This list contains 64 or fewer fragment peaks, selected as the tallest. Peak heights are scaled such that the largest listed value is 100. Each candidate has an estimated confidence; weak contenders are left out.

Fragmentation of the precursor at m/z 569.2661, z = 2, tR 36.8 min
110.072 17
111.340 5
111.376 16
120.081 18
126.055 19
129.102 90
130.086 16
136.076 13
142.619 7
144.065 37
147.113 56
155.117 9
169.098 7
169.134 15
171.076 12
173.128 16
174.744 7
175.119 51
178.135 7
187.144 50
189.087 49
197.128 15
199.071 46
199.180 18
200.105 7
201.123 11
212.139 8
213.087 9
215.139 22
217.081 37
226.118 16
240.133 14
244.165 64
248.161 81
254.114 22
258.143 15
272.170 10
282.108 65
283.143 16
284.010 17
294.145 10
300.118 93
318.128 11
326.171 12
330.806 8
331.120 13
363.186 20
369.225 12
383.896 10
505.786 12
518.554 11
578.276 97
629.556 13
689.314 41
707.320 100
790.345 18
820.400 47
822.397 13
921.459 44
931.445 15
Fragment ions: 707.320 = y6+ | 578.276 = y5+ | 300.118 = b3-H2O+ | 129.102 = y1-H2O+ | 248.161 = y2+ | 147.113 = y1+ | 187.144 = int TL-CO | 189.087 = a2+ | 820.400 = y7+ | 199.071 = b2-H2O+ | 921.459 = y8+ | 689.314 = y6-H2O+ | 217.081 = b2+ | 215.139 = int TL | 363.186 = y3+ | 130.086 = y1-NH3+ | 197.128 = int TL-H2O | 318.128 = b3+
Proposed peptide: DTTLESQDTK (prob. 99%)
Mods: none
Chemical formula: C45H76N12O22
Theoretical neutral mass: 1136.5197 Da
Bond coverage: 7 of 9
Precursor neutral mass: 1136.518 Da
Residues whose order the peaks leave open: D1-T2, S6-Q7

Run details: Species sampled: Homo sapiens. The experiment used HCD for fragmentation.